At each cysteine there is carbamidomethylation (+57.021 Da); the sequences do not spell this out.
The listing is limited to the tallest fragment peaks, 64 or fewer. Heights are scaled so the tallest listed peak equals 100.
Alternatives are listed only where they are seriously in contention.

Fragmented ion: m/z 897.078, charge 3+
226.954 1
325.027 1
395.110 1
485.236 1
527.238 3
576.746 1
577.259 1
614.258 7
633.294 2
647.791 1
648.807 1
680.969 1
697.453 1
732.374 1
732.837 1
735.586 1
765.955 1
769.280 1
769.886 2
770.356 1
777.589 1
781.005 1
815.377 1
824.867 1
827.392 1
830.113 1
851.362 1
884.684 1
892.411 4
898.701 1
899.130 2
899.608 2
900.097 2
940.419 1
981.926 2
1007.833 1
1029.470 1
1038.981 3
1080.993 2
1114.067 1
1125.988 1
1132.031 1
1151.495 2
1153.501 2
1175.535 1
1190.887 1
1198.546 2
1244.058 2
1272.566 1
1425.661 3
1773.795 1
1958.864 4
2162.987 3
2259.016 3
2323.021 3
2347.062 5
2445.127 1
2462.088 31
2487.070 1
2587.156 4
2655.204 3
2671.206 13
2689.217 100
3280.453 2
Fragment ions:
y5	614.258
y8 +YCK[hydroxyisobutyryl]	1151.495
y15	1958.864
y16^2 +V	1029.470
y19 +STT	2347.062
y20 +D	2462.088
b12^2	648.807
b13 +E	1425.661
b18	2162.987
b19 +C	2323.021
b19-NH3^2	1153.501
precursor	2689.217
Proposed peptide: NLDSTTVAIHDEEIYCK[hydroxyisobutyryl]SCYGK
Posterior probability: 35%
Other possibilities: something else (65%)

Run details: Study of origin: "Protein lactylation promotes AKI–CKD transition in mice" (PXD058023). Source organism: Mus musculus. Recorded for this sample: material: kidney. Protease used: trypsin. MS/MS acquired on timsTOF Pro. Fragment peaks have been charge-reduced to 1+ wherever their charge could be determined.